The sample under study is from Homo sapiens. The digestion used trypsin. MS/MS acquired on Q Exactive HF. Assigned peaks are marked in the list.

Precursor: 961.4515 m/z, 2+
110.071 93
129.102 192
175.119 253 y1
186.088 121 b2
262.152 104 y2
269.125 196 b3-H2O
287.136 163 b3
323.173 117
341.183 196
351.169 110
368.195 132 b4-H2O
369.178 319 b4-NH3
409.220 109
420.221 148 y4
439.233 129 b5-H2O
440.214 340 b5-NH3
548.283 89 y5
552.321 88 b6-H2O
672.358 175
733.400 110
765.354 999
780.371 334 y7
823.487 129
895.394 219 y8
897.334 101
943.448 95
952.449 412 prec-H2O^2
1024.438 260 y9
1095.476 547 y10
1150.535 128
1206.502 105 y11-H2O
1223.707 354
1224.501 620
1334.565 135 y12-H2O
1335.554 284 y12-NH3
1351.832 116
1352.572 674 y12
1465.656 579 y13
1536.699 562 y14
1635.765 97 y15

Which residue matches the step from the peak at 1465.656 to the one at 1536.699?
Delta = 71.043; match: alanine (A) (residue mass 71.037).

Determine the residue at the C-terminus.
Arginine, R.

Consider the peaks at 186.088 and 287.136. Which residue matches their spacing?
Gap: 101.048 | Match: threonine (T) | Residue mass: 101.048

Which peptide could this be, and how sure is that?
QGTVALQEAQ[+0.9840]DTMQGTSR (99%)